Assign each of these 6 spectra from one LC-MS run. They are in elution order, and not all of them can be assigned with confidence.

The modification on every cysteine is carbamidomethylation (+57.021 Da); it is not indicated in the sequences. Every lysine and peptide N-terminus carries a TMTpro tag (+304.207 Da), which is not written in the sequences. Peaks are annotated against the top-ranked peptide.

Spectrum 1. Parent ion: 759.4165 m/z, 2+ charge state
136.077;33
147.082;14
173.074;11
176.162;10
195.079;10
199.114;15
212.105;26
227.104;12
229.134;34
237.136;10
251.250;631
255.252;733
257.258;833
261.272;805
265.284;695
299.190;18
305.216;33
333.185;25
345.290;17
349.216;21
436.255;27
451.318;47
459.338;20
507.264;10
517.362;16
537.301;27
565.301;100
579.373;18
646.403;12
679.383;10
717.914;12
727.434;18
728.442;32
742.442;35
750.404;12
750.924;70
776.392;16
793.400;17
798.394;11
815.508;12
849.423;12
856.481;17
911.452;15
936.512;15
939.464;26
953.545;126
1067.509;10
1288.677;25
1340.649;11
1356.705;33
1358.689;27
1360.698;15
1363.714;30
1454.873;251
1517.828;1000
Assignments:
y1	451.318
y2	579.373
y3	742.442
y4	856.481
y5	953.545
b1	436.255
b2	565.301
b4	776.392
b5	939.464
b6	1067.509
y5-NH3	936.512
a2	537.301
precursor-H2O++	750.404
precursor	1517.828
imm(Y)	136.077
tag ion	305.216
Proposed peptides:
* MEPNYQK (0.90)
Mods: only the fixed ones; Protein match: Elongator complex protein 1 (Elp1, G3H9F5); Location: 927-933; Species: Cricetulus griseus

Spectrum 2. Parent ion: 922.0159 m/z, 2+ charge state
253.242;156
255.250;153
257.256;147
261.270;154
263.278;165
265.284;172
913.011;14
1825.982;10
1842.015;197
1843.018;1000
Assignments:
precursor-H2O++	913.011
precursor	1843.018
Proposed peptides:
* ASGPQTAAFEQK (0.60)

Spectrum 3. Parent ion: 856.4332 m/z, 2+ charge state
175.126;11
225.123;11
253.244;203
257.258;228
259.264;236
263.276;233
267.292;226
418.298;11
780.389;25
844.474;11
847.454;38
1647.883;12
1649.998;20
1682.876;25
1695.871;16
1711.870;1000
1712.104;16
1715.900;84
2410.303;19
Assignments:
b1	418.298
b4	780.389
precursor	1711.870
Proposed peptides:
* LCSDSCFSK (0.90)
Mods: only the fixed ones

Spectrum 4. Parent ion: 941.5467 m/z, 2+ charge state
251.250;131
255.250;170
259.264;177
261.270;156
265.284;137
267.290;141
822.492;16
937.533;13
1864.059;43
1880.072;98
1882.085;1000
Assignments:
y5	822.492
y6	937.533
precursor	1882.085
Proposed peptides:
* ASLQQLDLGSNK (0.60)

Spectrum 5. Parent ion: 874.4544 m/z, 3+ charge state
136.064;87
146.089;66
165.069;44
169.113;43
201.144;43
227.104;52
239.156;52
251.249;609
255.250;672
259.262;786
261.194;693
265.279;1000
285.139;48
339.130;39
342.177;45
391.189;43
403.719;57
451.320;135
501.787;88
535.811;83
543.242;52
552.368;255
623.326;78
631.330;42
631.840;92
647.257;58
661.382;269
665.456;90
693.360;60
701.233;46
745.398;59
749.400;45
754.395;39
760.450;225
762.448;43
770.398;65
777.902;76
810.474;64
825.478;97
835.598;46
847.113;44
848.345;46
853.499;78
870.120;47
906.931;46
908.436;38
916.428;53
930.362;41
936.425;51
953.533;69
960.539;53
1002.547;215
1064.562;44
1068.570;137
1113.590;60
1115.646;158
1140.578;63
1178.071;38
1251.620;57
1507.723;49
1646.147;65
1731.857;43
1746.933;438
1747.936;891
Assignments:
y1	451.320
y2	552.368
y3	665.456
y4	825.478
y5	953.533
y6	1068.570
b3	661.382
b4	760.450
b6	1002.547
b7	1115.646
Proposed peptides:
* INEVNQLM[+15.9949]QYDQCLTK (0.99)
Mods: oxidation on M8

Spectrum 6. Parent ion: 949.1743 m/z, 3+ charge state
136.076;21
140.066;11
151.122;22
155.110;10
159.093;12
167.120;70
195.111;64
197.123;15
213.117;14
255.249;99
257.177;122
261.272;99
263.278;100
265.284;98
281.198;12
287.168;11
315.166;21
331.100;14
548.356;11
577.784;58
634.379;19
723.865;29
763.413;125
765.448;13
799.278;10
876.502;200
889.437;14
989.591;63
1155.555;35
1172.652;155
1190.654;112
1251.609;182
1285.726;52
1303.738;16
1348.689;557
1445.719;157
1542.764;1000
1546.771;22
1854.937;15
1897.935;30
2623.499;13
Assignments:
y9	889.437
y12++	577.784
y13	1251.609
y14	1348.689
y15	1445.719
y16	1542.764
b3	634.379
b4	763.413
b5	876.502
b6	989.591
b8	1190.654
b9	1303.738
b8-H2O	1172.652
b9-H2O	1285.726
int(PP)	195.111
int(LNS)	315.166
Proposed peptides:
* SLEEILNSIPPPPPPAMASEAGAPR (0.90)
Mods: only the fixed ones

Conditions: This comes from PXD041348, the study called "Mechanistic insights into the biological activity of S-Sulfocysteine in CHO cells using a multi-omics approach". The biological source of the sample is Cricetulus griseus. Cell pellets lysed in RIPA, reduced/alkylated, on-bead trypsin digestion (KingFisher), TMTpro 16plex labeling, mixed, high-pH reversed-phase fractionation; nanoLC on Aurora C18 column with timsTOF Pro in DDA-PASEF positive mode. Sample details: run type: fraction series; strain: CHO-K1 GS; material: cells; extract: tryptic peptides, high pH reversed-phase fraction; fraction: fraction 3. Digestion was done with trypsin. The measurements were made on timsTOF Pro.